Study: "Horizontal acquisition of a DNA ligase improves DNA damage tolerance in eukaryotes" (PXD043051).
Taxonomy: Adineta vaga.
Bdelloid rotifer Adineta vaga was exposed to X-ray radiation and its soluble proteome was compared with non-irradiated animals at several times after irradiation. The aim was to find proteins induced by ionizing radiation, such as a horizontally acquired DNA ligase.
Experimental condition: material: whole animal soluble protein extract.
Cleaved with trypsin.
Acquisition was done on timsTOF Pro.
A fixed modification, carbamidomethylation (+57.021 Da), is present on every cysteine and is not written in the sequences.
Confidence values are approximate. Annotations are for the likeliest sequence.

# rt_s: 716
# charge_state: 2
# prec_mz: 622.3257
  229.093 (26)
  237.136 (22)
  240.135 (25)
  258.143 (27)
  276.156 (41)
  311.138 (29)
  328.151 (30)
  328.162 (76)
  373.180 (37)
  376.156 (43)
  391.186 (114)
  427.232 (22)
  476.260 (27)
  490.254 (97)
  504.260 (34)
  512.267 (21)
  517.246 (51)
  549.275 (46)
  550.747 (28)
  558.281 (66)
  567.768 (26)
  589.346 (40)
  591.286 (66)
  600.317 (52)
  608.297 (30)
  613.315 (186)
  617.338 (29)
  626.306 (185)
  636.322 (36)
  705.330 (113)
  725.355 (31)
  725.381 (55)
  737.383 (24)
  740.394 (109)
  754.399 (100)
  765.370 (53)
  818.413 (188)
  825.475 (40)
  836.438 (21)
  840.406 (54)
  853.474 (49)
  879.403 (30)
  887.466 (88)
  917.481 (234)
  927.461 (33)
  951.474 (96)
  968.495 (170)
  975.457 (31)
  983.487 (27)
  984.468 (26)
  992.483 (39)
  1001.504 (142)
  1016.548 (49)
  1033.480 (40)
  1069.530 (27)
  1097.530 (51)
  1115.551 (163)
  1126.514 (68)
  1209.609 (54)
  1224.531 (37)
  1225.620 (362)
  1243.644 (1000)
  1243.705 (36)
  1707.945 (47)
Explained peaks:
y(2)-H2O: 258.143
y(2): 276.156
y(3): 391.186
b(7)++: 427.232
a(4): 476.260
y(4): 490.254
b(4): 504.260
b(9)++: 549.275
y(9)++: 558.281
a(5): 589.346
b(5)-NH3: 600.317
precursor-H2O++: 613.315
b(5): 617.338
b(6)-NH3: 737.383
y(6): 740.394
b(6): 754.399
a(7): 825.475
b(7)-NH3: 836.438
b(7): 853.474
y(7): 887.466
b(8)-NH3: 951.474
b(8): 968.495
y(8)-H2O: 983.487
y(8)-NH3: 984.468
y(8): 1001.504
b(9): 1097.530
y(9): 1115.551
precursor: 1243.644
Suggested sequence: KNNFLHVDEK (prob. 99%)
Modified residues: none
Molecular formula: C55H86N16O17
Precursor mass error: +0.9 ppm
Explained intensity: 56%
Bond coverage: 9 of 9
Neutral mass: 1242.637 Da
Probable second peptide in the scan: NNVVINSNTNR, 2+, precursor 622.82. Ions: b(2) 229.093, b(3) 328.162, y(5) 591.286, y(6) 705.330, y(7) 818.413, y(8) 917.481, y(9) 1016.548